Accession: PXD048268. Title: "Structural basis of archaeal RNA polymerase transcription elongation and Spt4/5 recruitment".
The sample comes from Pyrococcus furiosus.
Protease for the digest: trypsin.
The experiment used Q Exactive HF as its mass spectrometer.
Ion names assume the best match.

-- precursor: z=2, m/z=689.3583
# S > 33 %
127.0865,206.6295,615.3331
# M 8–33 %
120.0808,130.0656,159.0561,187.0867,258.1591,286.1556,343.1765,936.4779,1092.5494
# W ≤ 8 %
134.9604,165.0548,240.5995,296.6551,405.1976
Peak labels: 405.1976 = y3 +EEK | 615.3331 = y5 +PI | 936.4779 = y8 +SSF | 1092.5494 = y10 +GV | 286.1556 = b2 +VW | 343.1765 = b3 +G | 258.1591 = a2 | 120.0808 = imm(F)
Peptide matches:
1. VWGVSSFPIEEK 90%
PTMs: none | Molecular formula: C65H96N14O19 | Monoisotopic mass: 1376.6976 Da | Precursor neutral mass: 1376.702 Da | Order not fixed by the main ion series: V1-W2, S5-F7, P8-I9, E10-K12